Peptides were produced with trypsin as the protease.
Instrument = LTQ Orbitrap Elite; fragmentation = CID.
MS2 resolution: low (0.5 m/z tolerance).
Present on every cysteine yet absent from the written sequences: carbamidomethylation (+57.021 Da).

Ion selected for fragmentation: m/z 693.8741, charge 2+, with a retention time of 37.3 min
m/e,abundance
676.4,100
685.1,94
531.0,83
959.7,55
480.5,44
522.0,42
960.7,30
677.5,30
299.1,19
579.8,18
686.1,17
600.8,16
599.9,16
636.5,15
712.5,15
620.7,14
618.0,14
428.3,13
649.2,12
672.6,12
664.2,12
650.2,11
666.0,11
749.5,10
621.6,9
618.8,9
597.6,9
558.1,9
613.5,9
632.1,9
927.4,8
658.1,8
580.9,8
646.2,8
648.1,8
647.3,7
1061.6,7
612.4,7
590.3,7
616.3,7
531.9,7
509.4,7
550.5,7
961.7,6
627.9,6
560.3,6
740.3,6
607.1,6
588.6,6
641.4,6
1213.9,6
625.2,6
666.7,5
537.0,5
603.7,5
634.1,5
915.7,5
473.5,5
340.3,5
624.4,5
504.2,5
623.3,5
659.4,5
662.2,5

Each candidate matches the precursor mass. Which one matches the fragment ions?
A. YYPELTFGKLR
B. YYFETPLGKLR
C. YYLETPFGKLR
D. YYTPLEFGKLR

D = YYTPLEFGKLR. Matched b and y ion counts: 7 for A, 6 for B, 6 for C and 10 for D.

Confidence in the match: almost certain
Ions assigned: [(685.1, "prec-H2O^2"), (531.0, "y9^2"), (959.7, "y8"), (480.5, "y8^2"), (522.0, "y9-H2O^2"), (960.7, "y8 M+1"), (299.1, "a2"), (620.7, "y5"), (428.3, "b3"), (749.5, "y6"), (473.5, "y4")]